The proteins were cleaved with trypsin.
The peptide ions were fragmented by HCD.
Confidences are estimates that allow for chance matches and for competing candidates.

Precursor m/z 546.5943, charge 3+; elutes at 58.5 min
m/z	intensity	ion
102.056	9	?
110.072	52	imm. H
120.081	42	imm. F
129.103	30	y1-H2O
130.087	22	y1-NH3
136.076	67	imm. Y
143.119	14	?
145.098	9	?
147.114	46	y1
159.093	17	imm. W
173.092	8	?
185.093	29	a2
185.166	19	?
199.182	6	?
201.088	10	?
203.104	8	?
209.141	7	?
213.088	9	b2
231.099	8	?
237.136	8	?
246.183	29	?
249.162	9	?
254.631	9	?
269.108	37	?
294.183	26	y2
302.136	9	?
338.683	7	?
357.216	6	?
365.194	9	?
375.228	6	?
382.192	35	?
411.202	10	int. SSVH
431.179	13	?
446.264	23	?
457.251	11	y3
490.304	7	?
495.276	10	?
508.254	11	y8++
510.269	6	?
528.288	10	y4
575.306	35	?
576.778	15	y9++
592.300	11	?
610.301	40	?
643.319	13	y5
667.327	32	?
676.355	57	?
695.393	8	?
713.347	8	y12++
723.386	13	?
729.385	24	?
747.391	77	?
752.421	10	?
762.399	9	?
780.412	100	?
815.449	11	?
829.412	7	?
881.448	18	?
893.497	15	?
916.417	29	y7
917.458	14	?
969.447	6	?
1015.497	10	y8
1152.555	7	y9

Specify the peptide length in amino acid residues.
A total of 14 residues.

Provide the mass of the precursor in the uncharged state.
1636.761 Da = 3 × (m/z − 1.00728).

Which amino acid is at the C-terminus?
Lysine [K].

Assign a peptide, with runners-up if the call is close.
DPSSVHVSWDAYFK - 0.99
Further peaks fit a co-eluting peptide: MHLIDLGIATEAEVK, charge 3, m/z 547.30; its peaks: y2 = 246.18, b2 = 269.11, y3 = 375.23, b3 = 382.19, y4 = 446.26, b4 = 495.28, y5 = 575.31, y6 = 676.36, b6 = 723.39, y7 = 747.39, b7 = 780.41, b8 = 893.50